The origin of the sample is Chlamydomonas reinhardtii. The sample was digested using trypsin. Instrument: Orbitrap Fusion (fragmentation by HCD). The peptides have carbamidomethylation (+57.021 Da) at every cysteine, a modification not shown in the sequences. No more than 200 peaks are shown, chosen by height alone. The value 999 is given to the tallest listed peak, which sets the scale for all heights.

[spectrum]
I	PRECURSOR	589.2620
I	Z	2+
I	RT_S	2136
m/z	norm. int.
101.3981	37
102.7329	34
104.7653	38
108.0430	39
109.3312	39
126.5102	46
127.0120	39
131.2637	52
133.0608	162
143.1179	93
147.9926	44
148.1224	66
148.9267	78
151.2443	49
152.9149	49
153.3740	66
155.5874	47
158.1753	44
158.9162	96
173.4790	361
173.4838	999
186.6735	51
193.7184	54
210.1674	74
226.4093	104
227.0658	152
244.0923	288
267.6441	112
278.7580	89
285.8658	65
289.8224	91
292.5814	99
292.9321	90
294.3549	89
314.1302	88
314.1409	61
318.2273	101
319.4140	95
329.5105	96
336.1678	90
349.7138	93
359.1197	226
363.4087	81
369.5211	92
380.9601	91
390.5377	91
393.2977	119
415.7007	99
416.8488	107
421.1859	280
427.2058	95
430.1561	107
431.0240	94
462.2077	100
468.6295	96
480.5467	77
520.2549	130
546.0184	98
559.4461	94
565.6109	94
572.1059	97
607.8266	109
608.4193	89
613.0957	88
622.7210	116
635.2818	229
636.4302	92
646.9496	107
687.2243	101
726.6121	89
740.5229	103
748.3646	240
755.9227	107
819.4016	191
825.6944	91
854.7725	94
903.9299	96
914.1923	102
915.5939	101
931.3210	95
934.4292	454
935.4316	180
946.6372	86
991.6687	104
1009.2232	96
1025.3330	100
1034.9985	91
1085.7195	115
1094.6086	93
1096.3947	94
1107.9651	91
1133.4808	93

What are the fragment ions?
421.1859,y3 +CNK
520.2549,y4 +V
635.2818,y5 +D
748.3646,y6 +I
819.4016,y7 +A
934.4292,y8 +D
244.0923,b2 +DQ
359.1197,b3 +D
430.1561,b4 +A
227.0658,b2-17
935.4316,y8 13C

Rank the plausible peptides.
1. DQDAIDVCNK, probability 0.99

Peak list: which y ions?
y3, y4, y5, y6, y7 and y8.

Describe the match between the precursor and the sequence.
The calculated m/z equals 589.2613; accordingly, the error equals +1.1 ppm.

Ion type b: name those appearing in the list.
b2, b3 and b4.